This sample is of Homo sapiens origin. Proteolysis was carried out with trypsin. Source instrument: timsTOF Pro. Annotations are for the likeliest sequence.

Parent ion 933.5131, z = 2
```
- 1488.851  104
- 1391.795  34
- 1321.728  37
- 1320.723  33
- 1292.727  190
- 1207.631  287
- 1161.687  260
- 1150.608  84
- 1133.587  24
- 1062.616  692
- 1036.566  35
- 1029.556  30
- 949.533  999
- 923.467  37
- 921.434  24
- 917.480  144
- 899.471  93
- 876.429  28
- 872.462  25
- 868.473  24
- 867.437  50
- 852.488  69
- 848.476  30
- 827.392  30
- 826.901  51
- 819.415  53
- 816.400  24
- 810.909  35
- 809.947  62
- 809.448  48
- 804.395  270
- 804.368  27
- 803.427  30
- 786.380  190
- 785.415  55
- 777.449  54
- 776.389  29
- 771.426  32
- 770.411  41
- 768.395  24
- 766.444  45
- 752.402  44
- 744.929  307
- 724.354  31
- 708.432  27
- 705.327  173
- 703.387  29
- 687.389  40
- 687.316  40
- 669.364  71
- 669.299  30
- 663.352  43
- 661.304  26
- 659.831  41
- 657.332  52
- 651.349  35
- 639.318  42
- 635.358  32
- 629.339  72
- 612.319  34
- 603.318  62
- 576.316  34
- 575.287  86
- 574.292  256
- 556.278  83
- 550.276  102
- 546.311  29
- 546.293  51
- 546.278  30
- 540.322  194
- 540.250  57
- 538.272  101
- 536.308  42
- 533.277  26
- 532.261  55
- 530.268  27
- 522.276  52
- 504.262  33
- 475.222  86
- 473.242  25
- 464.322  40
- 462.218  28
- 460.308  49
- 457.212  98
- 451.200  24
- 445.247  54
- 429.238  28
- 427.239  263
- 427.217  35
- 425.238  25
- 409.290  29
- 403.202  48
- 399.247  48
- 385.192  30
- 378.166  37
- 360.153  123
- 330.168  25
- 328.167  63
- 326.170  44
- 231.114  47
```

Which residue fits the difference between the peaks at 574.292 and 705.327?
A difference of 131.035 is observed; it matches methionine (M), residue mass 131.040.

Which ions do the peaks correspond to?
| m/z | ion |
|---|---|
| 231.114 | b2-H2O |
| 326.170 | int. EPV |
| 328.167 | int. PVM |
| 360.153 | b3-H2O |
| 378.166 | b3 |
| 427.217 | int. TEPV |
| 427.239 | int. PVMV |
| 457.212 | b4-H2O |
| 460.308 | y4 |
| 475.222 | b4 |
| 540.322 | int. PVMVL |
| 546.293 | a5 |
| 556.278 | b5-H2O |
| 574.292 | b5 |
| 603.318 | int. PSGTFL |
| 687.316 | b6-H2O |
| 687.389 | y13-H2O^2 |
| 705.327 | b6 |
| 708.432 | y6 |
| 744.929 | y14^2 |
| 786.380 | b7-H2O |
| 804.395 | b7 |
| 809.448 | y15^2 |
| 809.947 | y15^2 iso1 |
| 852.488 | y8 |
| 899.471 | b8-H2O |
| 917.480 | b8 |
| 949.533 | y9 |
| 1062.616 | y10 |
| 1161.687 | y11 |
| 1292.727 | y12 |
| 1391.795 | y13 |
| 1488.851 | y14 |

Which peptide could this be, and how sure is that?
FTEPVMVLPSGTFLSLK (0.99)